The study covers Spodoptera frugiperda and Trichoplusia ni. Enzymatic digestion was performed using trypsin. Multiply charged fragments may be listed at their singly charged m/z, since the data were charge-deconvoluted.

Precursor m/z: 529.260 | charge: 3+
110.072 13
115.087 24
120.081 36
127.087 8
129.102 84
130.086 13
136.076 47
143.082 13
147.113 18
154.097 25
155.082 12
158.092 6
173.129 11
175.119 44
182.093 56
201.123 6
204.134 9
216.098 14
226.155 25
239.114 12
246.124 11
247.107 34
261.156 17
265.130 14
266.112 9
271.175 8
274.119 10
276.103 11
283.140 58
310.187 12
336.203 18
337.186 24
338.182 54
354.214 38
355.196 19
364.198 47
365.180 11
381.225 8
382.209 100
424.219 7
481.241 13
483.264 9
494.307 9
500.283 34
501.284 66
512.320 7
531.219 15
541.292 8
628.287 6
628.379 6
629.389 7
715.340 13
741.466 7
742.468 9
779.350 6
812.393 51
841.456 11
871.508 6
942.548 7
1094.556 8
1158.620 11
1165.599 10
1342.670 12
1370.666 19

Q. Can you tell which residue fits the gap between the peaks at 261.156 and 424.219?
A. Observed difference: 163.063. Matching residue: tyrosine (Y). Residue mass: 163.063.

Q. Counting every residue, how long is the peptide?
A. Length: 15 residues.

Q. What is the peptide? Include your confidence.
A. QYEAGPKPSFGYGGK (0.99)

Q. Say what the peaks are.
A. 147.113 [y1], 204.134 [y2], 261.156 [y3], 424.219 [y4], 481.241 [y5], 715.340 [y7], 812.393 [y8], 1094.556 [y11], 1165.599 [y12], 129.102 [y1-H2O], 130.086 [y1-NH3], 274.119 [b2-H2O], 531.219 [b5-H2O], 120.081 [immonium F], 136.076 [immonium Y]

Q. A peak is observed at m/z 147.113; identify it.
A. m/z 147.113 is identified as y1, representing the last residue (K), charge 1+.

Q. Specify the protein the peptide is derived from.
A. Src substrate cortactin isoform X1 (LOC118278106, A0A9R0DHL2, Spodoptera frugiperda), residues 67 to 81; number of other genes with the same peptide: 1.